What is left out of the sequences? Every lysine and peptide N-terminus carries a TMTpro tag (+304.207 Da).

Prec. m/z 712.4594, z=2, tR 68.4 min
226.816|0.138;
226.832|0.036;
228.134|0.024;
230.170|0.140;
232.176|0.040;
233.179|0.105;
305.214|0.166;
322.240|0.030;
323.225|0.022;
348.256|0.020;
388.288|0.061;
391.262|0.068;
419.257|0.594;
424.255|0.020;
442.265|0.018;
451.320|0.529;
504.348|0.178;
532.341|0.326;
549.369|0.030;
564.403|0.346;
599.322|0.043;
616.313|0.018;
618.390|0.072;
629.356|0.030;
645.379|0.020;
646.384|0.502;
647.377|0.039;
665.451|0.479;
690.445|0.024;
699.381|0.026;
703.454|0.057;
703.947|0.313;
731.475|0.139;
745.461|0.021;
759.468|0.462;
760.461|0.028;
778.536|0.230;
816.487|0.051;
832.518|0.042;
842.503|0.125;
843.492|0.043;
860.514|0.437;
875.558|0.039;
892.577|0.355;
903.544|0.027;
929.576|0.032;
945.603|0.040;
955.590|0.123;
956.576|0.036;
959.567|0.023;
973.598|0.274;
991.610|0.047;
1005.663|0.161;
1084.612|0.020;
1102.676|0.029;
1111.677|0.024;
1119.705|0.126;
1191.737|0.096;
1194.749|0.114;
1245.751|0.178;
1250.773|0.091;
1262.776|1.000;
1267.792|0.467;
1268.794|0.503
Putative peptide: NINLTLK
Probability: 99%
Molecular formula: C52[13C]14H116N12[15N]4O17
Share of listed intensity explained: 63%
Bond coverage: 6 of 6
Protein: Succinate dehydrogenase subunit B (sdhB, Q6MRP9)
Location: 5-11
Order not shown by the fragments: none
Assigned peaks:
226.816|0.138 none;
226.832|0.036 none;
228.134|0.024 IN internal;
230.170|0.140 none;
232.176|0.040 none;
233.179|0.105 none;
305.214|0.166 intact tag;
322.240|0.030 none;
323.225|0.022 none;
348.256|0.020 none;
388.288|0.061 none;
391.262|0.068 a1;
419.257|0.594 b1;
424.255|0.020 none;
442.265|0.018 INLT internal;
451.320|0.529 y1;
504.348|0.178 a2;
532.341|0.326 b2;
549.369|0.030 none;
564.403|0.346 y2;
599.322|0.043 none;
616.313|0.018 none;
618.390|0.072 a3;
629.356|0.030 b3-NH3;
645.379|0.020 none;
646.384|0.502 b3;
647.377|0.039 none;
665.451|0.479 y3;
690.445|0.024 none;
699.381|0.026 none;
703.454|0.057 precursor-H2O^2;
703.947|0.313 precursor-NH3^2;
731.475|0.139 a4;
745.461|0.021 none;
759.468|0.462 b4;
760.461|0.028 none;
778.536|0.230 y4;
816.487|0.051 none;
832.518|0.042 a5;
842.503|0.125 b5-H2O;
843.492|0.043 b5-NH3;
860.514|0.437 b5;
875.558|0.039 y5-NH3;
892.577|0.355 y5;
903.544|0.027 none;
929.576|0.032 none;
945.603|0.040 a6;
955.590|0.123 b6-H2O;
956.576|0.036 b6-NH3;
959.567|0.023 none;
973.598|0.274 b6;
991.610|0.047 none;
1005.663|0.161 y6;
1084.612|0.020 none;
1102.676|0.029 none;
1111.677|0.024 none;
1119.705|0.126 none;
1191.737|0.096 none;
1194.749|0.114 none;
1245.751|0.178 none;
1250.773|0.091 none;
1262.776|1.000 none;
1267.792|0.467 none;
1268.794|0.503 none

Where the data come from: Organism(s): Bdellovibrio bacteriovorus HD100. The sample: strain: HD100 and K-12 MG1655; material: cell pellet; genotype: wild type; medium: Ca/HEPES buffer. Digestion: trypsin. MS/MS acquired on Orbitrap Fusion Lumos.